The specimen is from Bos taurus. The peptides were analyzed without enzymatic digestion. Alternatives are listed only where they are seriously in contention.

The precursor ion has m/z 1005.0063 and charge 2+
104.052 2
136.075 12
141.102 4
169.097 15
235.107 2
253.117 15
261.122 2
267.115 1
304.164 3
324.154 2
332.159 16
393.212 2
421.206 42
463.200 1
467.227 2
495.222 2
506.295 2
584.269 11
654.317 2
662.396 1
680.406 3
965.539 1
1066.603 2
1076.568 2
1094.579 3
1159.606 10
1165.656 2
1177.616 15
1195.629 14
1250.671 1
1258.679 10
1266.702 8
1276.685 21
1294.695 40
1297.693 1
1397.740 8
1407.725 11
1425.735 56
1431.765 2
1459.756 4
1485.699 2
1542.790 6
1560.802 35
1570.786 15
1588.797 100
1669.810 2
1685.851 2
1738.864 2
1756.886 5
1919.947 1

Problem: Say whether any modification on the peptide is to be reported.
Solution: No modification to report.

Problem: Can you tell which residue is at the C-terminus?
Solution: It is alanine (A).

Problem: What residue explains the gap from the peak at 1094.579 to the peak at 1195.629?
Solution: Difference 101.050, in line with threonine (T) (residue mass 101.048).

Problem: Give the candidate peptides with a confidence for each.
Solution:
  EPIAIRPTSETVMYPAYA - 99%

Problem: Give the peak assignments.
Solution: [(253.117, "y2 +YA"), (324.154, "y3 +A"), (421.206, "y4 +P"), (584.269, "y5 +Y"), (1485.699, "y13"), (1669.810, "y15 +AI"), (680.406, "b6"), (965.539, "b9 +PTS"), (1094.579, "b10 +E"), (1195.629, "b11 +T"), (1294.695, "b12 +V"), (1425.735, "b13 +M"), (1588.797, "b14 +Y"), (1685.851, "b15 +P"), (1756.886, "b16 +A"), (1919.947, "b17 +Y"), (235.107, "y2-H2O"), (393.212, "b4-H2O"), (506.295, "b5-H2O"), (662.396, "b6-H2O"), (1076.568, "b10-H2O"), (1177.616, "b11-H2O"), (1276.685, "b12-H2O"), (1407.725, "b13-H2O"), (1570.786, "b14-H2O"), (1738.864, "b16-H2O"), (1266.702, "a12"), (1397.740, "a13"), (1560.802, "a14"), (141.102, "int(PA-CO)"), (169.097, "int(PA)"), (261.122, "int(YP)"), (332.159, "int(YPA)"), (463.200, "int(MYPA)"), (495.222, "int(TVMY)"), (104.052, "imm(M)"), (136.075, "imm(Y)")]

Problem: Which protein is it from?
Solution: Bifunctional glutamate/proline--tRNA ligase (EPRS1, A0AAA9TMZ2), residues 1120 to 1137.

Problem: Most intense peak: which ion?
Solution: The signal at m/z 1588.797 is annotated b14: the first 14 residues (EPIAIRPTSETVMY), charge 1+.